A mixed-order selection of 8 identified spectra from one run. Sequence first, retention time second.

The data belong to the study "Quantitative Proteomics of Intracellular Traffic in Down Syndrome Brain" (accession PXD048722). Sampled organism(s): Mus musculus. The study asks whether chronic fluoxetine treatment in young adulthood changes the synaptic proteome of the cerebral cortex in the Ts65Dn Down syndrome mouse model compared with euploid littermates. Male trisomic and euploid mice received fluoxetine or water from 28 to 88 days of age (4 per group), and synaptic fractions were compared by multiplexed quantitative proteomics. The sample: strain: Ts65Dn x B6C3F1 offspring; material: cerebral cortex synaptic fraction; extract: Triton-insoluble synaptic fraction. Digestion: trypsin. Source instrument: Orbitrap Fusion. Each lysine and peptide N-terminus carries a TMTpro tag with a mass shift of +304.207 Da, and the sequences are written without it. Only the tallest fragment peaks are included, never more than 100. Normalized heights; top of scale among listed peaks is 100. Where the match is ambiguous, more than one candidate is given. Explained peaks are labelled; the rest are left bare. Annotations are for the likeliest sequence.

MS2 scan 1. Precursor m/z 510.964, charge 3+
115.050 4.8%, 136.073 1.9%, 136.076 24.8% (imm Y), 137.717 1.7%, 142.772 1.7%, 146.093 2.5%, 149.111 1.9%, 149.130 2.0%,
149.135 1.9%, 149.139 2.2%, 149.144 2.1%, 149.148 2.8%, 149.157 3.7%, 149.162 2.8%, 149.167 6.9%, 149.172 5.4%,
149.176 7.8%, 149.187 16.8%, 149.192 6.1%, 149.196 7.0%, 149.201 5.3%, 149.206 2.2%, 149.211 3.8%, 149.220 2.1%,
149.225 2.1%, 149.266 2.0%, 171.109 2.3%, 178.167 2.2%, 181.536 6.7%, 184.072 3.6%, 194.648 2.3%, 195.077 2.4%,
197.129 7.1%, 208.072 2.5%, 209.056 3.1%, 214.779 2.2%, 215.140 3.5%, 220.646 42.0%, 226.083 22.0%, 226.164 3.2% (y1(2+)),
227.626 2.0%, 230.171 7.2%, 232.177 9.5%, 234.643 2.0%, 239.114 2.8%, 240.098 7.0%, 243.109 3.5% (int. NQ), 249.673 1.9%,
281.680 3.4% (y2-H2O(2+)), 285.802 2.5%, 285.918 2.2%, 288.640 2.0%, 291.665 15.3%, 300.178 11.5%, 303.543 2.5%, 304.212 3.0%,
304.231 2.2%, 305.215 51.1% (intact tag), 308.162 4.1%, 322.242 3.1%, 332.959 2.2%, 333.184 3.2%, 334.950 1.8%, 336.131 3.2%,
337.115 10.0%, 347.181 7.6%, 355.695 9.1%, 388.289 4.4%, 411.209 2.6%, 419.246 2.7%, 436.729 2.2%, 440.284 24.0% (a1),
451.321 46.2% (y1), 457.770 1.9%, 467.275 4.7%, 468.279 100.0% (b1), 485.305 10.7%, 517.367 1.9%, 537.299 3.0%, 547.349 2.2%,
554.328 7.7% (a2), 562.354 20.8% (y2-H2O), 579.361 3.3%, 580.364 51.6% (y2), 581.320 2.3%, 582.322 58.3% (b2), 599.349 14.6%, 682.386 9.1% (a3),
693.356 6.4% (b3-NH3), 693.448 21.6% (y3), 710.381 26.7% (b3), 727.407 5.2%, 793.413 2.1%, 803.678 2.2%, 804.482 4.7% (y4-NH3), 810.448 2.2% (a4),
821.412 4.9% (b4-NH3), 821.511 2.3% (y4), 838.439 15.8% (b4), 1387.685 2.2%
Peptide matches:
  YNQQLEK (prob. 0.99)
Recorded at 76.2 min

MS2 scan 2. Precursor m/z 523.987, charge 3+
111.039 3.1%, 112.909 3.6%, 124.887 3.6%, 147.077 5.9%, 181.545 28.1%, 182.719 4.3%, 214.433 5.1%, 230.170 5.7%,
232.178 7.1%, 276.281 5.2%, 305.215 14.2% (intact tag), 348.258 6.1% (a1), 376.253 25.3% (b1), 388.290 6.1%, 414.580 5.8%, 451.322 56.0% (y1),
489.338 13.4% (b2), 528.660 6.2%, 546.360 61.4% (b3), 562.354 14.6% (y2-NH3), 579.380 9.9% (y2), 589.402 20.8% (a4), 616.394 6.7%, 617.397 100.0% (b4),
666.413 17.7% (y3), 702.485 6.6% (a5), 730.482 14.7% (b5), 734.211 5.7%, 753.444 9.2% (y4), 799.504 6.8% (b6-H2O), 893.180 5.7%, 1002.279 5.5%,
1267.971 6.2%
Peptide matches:
  AIGALSSSQK (prob. 0.99)
Recorded at 97.2 min

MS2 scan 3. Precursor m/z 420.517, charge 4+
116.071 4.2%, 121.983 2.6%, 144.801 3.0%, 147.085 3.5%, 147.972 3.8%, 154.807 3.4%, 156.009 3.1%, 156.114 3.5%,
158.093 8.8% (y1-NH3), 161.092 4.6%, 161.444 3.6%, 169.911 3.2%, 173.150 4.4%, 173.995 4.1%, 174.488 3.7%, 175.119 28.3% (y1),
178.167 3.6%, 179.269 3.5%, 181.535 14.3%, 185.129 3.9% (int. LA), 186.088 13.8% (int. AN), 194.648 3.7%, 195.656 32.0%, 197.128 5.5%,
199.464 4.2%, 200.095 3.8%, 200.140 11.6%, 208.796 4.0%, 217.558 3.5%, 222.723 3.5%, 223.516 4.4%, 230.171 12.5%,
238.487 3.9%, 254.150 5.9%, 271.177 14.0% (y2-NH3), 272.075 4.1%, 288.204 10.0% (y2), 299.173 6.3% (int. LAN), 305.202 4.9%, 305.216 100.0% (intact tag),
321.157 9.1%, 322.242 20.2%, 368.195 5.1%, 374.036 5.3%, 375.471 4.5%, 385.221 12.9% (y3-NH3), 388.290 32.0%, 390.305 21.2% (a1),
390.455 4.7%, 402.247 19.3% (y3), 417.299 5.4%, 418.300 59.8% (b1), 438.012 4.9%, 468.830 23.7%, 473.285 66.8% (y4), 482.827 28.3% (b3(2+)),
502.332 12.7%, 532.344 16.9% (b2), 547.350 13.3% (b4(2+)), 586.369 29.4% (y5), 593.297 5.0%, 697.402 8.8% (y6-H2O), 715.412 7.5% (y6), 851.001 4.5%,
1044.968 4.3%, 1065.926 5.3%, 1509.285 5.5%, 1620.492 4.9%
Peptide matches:
  INKELANIR (prob. 0.99)
Recorded at 105.4 min

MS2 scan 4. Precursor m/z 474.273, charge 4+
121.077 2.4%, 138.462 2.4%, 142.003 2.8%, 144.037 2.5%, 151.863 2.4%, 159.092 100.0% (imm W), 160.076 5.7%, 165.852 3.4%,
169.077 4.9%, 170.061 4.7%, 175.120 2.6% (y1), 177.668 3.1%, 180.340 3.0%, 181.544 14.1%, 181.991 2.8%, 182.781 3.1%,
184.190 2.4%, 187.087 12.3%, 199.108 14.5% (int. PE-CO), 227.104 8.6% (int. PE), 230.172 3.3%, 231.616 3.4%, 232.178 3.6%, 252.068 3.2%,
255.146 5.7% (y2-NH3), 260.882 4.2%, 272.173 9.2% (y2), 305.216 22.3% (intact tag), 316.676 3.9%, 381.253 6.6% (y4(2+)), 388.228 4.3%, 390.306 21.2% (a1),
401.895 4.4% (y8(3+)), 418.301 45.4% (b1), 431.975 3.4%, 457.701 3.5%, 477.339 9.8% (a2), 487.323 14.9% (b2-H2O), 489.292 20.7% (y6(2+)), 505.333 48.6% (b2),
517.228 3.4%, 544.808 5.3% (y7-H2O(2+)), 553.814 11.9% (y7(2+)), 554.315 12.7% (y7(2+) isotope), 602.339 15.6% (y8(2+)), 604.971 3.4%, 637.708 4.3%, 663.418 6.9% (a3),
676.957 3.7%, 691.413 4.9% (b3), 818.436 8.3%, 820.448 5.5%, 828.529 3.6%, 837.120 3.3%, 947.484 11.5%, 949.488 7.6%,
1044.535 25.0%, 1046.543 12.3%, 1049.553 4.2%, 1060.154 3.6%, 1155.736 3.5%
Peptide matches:
  LSWPESEGKPR (prob. 0.99)
Recorded at 108.9 min

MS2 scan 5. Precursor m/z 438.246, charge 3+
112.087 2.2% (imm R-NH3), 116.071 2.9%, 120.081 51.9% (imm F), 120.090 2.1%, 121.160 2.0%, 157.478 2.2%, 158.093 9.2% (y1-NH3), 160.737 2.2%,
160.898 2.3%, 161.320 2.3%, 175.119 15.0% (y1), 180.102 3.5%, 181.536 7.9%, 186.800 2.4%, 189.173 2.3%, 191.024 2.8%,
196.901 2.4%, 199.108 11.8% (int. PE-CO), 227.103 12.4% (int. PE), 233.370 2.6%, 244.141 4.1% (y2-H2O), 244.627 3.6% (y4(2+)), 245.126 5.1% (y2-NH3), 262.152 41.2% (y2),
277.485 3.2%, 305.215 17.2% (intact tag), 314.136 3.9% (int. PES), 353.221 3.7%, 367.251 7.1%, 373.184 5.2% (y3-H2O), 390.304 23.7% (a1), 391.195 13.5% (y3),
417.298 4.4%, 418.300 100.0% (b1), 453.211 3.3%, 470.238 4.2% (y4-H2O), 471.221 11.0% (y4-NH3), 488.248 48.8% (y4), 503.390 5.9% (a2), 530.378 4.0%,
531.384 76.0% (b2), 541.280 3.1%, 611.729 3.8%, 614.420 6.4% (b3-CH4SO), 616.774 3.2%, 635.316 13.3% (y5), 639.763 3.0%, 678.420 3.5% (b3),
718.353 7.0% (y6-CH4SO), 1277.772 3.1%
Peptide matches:
  LLM[Oxidation]FPESR (prob. 0.99)
Recorded at 140.1 min

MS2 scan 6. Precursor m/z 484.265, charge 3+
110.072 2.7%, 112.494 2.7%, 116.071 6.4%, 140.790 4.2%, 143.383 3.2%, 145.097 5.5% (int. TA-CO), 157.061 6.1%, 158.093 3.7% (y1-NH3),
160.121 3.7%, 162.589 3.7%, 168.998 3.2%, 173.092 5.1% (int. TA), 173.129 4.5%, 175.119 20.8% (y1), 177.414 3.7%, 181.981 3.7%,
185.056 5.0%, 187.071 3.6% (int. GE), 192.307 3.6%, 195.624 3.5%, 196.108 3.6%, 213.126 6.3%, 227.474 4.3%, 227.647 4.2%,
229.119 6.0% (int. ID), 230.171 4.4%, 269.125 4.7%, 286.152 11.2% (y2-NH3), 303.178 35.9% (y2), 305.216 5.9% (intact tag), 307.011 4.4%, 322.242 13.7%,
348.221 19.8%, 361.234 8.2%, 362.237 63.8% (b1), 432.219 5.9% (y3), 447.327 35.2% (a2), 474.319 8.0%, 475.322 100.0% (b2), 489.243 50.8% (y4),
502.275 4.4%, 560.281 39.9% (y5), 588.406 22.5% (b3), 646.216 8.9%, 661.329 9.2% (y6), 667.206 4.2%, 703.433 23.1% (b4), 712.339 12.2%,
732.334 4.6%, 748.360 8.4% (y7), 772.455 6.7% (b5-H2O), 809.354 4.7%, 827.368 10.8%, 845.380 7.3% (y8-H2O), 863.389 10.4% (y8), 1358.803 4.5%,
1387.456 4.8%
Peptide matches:
  GIIDSTAGEQR (prob. 0.99)
Recorded at 69.4 min

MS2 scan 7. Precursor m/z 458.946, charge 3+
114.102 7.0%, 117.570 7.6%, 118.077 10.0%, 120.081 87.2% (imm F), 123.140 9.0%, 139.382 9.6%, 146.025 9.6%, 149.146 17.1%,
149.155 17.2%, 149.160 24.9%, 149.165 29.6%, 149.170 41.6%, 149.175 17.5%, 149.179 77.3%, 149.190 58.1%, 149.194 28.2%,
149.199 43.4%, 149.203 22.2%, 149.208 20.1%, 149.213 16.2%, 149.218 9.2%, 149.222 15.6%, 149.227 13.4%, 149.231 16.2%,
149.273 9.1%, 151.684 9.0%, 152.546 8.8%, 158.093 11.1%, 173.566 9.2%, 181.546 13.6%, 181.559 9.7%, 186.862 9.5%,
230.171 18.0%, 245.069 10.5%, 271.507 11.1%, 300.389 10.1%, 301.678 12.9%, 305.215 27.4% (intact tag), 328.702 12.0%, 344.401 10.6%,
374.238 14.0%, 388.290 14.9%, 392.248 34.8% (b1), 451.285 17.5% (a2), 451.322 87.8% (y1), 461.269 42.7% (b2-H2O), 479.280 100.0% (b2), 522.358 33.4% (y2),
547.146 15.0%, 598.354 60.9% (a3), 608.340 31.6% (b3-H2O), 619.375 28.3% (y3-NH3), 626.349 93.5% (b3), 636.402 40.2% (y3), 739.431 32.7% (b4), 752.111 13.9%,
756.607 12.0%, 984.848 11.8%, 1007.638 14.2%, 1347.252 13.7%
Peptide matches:
  SSFLNAK (prob. 0.99)
Recorded at 107.6 min

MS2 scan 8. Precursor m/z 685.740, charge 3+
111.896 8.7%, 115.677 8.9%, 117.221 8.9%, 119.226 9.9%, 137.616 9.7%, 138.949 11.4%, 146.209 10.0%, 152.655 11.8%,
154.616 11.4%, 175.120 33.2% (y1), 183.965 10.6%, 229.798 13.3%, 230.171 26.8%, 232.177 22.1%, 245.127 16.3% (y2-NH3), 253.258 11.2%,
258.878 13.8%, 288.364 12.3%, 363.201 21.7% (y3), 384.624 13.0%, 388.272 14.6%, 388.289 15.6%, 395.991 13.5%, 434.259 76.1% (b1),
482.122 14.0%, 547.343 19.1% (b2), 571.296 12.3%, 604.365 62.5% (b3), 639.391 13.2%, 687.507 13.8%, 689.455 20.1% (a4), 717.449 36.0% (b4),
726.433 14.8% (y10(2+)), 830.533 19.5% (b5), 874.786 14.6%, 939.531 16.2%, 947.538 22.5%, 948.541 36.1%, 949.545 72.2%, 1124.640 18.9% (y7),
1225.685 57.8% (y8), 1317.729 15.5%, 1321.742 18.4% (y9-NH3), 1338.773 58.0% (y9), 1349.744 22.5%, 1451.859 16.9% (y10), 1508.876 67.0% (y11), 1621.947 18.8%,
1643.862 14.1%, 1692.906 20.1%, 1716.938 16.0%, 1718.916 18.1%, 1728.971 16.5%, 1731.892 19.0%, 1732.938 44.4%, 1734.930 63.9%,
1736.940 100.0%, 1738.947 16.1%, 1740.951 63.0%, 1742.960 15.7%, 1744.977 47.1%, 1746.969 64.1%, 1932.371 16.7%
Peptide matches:
  EIGILTTNKNTSR (prob. 0.99)
Recorded at 106.5 min